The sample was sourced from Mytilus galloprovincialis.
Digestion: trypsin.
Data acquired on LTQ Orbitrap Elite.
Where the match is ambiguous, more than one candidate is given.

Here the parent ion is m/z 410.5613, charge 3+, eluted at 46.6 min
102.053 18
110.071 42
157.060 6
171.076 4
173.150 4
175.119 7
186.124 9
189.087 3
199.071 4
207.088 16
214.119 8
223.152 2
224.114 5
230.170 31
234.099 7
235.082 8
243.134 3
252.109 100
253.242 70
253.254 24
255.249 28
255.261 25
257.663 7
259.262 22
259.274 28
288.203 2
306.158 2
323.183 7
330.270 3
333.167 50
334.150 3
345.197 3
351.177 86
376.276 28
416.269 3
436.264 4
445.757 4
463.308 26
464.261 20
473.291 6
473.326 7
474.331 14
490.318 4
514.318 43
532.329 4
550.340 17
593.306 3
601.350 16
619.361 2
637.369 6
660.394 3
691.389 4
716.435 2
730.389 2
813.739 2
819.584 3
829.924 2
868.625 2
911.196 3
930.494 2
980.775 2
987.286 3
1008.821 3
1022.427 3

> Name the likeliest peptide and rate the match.
HNVLESSSK(+229.16)
ID confidence: 99%

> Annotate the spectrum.
376.276 (y1), 463.308 (y2), 550.340 (y3), 637.369 (y4), 252.109 (b2), 351.177 (b3), 464.261 (b4), 593.306 (b5), 223.152 (y2-H2O²⁺), 532.329 (y3-H2O), 619.361 (y4-H2O), 234.099 (b2-H2O), 235.082 (b2-NH3), 333.167 (b3-H2O), 334.150 (b3-NH3), 224.114 (a2), 323.183 (a3), 436.264 (a4), 186.124 (int(NV-CO)), 214.119 (int(NV)), 243.134 (int(LE)), 110.071 (immonium H), 230.170 (whole tag)

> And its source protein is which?
Vitellogenin (MGAL_10B083961, A0A8B6F3S5), residues 1387 to 1395.

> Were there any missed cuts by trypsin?
It has none.

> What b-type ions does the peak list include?
b2, b3, b4 and b5.